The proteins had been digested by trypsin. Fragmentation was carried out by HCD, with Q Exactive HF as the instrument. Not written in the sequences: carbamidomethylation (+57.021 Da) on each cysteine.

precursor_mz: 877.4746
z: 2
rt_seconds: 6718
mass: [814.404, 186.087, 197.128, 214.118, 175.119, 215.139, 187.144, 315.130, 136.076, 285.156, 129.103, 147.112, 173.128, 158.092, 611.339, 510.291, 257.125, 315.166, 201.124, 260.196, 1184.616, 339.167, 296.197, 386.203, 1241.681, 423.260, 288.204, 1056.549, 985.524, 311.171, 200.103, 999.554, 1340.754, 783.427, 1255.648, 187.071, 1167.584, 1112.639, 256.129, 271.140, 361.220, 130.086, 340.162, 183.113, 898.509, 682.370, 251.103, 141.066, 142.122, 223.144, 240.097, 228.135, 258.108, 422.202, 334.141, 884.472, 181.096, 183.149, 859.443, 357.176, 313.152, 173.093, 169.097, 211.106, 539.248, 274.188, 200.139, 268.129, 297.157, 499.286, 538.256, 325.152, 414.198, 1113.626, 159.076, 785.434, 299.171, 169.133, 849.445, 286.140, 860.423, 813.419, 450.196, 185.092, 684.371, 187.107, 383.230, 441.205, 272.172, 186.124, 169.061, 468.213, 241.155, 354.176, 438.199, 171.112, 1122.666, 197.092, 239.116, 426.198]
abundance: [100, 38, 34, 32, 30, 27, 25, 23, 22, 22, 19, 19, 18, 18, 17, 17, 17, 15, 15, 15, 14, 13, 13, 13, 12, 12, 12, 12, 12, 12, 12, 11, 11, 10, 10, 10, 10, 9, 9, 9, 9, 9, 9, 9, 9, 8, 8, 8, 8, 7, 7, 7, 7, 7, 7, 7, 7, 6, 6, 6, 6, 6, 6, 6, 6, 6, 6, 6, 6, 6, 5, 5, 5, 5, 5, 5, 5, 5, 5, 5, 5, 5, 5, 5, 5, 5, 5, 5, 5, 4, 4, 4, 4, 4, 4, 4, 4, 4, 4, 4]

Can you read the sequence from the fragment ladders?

The precursor ion (m/z 877.4746, charge 2+) has a neutral mass of 1752.935 Da.

Reading from the C-terminal end, the y series starts at water plus a proton (19.018):
y1 147.112: +128.094 = K
y2 260.196: +113.084 = L/I
y3 423.260: +163.064 = Y
y4 510.291: +87.031 = S
y5 611.339: +101.048 = T
y6 682.370: +71.031 = A
y7 783.427: +101.057 = T
y8 884.472: +101.045 = T
y9 985.524: +101.052 = T
y10 1056.549: +71.025 = A
y11 1184.616: +128.067 = Q
y12 1255.648: +71.032 = A
What is left from the last y ion to MH+: 498.29 = an unresolved gap

Series: b; read from: N-terminus; start: a proton (1.007):
b2 215.139: +214.132 = a gap (could be L/I + T, in either order)
b ion 499.286: +284.147 = a gap (could be F + H, or Q + R, in either order)

Sequence with mass gaps: {214.132}{284.147}AQATTTATSYLK. Mass does not tell L from I, so L stands for either.

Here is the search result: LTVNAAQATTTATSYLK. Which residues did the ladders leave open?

Gap 214.132 -> LT (214.132)
Gap 284.147 -> VNA (284.148)
The peptide's calculated mass is 1752.926 Da.

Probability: 99%
Peaks accounted for:
- 197.128: b(2)-H2O
- 215.139: b(2)
- 187.144: a(2)
- 136.076: Y immonium
- 285.156: internal VNA
- 129.103: y(1)-H2O
- 147.112: y(1)
- 611.339: y(5)
- 510.291: y(4)
- 257.125: internal NAA
- 315.166: internal TVN
- 260.196: y(2)
- 1184.616: y(11)
- 296.197: b(3)-H2O
- 386.203: internal TVNA
- 423.260: y(3)
- 1056.549: y(10)
- 985.524: y(9)
- 783.427: y(7)
- 1255.648: y(12)
- 1167.584: y(11)-NH3
- 271.140: internal AAQ
- 130.086: y(1)-NH3
- 682.370: y(6)
- 884.472: y(8)
- 297.157: internal TVN-H2O
- 499.286: b(5)
Apparently also in the isolation window: GEQVVELTLTTHTLGR, 2+, precursor 877.48. Ions: y(1) 175.119, b(2) 187.071, b(3) 315.130, b(4) 414.198, y(8) 898.509, y(9) 999.554, y(10) 1112.639, y(11) 1241.681, y(12) 1340.754